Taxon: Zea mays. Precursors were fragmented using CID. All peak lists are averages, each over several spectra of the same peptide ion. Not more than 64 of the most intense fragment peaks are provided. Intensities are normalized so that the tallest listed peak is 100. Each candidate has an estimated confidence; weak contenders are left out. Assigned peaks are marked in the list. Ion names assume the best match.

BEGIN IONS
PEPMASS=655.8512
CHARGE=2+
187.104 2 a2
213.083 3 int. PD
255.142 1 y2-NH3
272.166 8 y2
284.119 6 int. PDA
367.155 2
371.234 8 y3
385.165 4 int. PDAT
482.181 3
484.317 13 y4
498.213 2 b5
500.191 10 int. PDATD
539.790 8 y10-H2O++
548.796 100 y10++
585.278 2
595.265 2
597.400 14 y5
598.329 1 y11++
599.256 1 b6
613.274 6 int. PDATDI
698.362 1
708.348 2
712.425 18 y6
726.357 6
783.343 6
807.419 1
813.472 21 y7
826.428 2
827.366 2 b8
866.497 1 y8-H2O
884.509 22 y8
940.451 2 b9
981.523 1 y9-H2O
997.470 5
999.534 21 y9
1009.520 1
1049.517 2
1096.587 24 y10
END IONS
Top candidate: DVPDATDILVPR 99%
Chemical formula: C57H95N15O20
From protein: Polyamine oxidase 1 (MPAO1, O64411)
Protein positions: 409-420
Species: Zea mays